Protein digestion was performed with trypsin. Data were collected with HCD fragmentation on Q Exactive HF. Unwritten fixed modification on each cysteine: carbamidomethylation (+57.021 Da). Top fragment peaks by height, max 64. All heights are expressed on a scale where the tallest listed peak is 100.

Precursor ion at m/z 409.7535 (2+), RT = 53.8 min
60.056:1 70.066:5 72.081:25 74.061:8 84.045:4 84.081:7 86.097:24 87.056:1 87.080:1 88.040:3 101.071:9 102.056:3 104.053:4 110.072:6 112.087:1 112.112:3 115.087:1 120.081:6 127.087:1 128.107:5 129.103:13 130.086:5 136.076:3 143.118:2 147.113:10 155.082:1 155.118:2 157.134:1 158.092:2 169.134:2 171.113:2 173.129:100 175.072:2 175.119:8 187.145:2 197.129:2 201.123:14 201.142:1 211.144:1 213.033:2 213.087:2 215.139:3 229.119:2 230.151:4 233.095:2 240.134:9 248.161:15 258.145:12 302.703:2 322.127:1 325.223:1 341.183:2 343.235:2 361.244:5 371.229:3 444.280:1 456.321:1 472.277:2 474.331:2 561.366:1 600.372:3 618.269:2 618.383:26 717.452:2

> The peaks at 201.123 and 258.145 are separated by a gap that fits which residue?
A residue mass of 57.021, that of glycine (G), matches the observed gap of 57.022.

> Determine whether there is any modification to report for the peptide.
No, nothing to report.

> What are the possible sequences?
TVGSLLTK 99%

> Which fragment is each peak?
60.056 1 ?
70.066 5 ?
72.081 25 immonium V
74.061 8 a1
84.045 4 ?
84.081 7 immonium K-NH3
86.097 24 immonium L/I
87.056 1 ?
87.080 1 ?
88.040 3 ?
101.071 9 ?
102.056 3 ?
104.053 4 ?
110.072 6 ?
112.087 1 ?
112.112 3 ?
115.087 1 ?
120.081 6 ?
127.087 1 ?
128.107 5 ?
129.103 13 y1-H2O
130.086 5 y1-NH3
136.076 3 ?
143.118 2 ?
147.113 10 y1
155.082 1 ?
155.118 2 ?
157.134 1 ?
158.092 2 ?
169.134 2 ?
171.113 2 ?
173.129 100 a2
175.072 2 ?
175.119 8 ?
187.145 2 internal-LT-CO
197.129 2 internal-LT-H2O
201.123 14 b2
201.142 1 ?
211.144 1 ?
213.033 2 ?
213.087 2 ?
215.139 3 internal-LT
229.119 2 ?
230.151 4 a3
233.095 2 ?
240.134 9 b3-H2O
248.161 15 y2
258.145 12 b3
302.703 2 ?
322.127 1 ?
325.223 1 ?
341.183 2 ?
343.235 2 y3-H2O
361.244 5 y3
371.229 3 internal-GSLL
444.280 1 ?
456.321 1 y4-H2O
472.277 2 ?
474.331 2 y4
561.366 1 y5
600.372 3 y6-H2O
618.269 2 ?
618.383 26 y6
717.452 2 y7

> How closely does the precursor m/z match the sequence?
The calculated value is m/z 409.7527, and the resulting error is +1.9 ppm.

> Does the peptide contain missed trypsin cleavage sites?
It has none.